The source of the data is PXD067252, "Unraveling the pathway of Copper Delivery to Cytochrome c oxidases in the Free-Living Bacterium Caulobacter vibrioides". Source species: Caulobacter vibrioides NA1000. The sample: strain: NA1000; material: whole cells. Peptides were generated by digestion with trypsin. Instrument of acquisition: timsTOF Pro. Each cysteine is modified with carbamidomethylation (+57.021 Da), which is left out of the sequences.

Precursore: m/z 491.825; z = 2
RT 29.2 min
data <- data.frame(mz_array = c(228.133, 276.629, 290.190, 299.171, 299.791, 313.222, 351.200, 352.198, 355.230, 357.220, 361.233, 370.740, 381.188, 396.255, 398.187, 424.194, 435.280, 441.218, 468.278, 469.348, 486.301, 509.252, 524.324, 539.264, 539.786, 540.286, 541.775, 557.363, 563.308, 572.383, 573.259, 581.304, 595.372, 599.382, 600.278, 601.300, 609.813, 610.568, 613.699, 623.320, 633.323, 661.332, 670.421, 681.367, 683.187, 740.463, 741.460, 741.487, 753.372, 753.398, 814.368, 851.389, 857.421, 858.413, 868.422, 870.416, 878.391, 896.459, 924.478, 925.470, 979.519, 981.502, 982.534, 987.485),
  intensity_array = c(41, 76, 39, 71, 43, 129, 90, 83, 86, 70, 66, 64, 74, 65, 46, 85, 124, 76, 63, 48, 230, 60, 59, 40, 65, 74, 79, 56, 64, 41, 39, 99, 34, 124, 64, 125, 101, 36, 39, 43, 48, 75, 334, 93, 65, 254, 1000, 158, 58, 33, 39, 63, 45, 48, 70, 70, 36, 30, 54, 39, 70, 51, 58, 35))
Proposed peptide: LKAALPTIR
Reliability: 0.99
Formula: C45H83N13O11
Share of listed intensity explained: 35%
Organism: Caulobacter vibrioides
Neutral mass: 981.635 Da
Order taken from the database: P6-R9
Annotated peaks: 486.301 [y(4)]; 599.382 [y(5)]; 670.421 [y(6)]; 741.460 [y(7)]; 435.280 [y(8)^2]; 313.222 [b(3)]; 396.255 [b(8)-NH3^2]